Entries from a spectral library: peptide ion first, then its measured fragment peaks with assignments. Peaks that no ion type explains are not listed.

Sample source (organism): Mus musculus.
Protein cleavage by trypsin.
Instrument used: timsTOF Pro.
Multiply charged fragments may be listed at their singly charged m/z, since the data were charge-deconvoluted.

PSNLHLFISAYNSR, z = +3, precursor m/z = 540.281
461.762 : 1 "b8(2+)", 496.271 : 2 "b9-H2O(2+)", 521.284 : 2 "a5", 549.274 : 3 "b5", 610.290 : 6 "y5",
662.357 : 5 "b6", 697.324 : 20 "y6", 809.426 : 13 "b7", 810.409 : 8 "y7", 922.512 : 2 "b8",
957.478 : 3 "y8", 1009.541 : 2 "b9", 1434.746 : 2 "y12", 1521.778 : 4 "y13", 1618.830 : 100 "prec"
Confidence in the match: 99%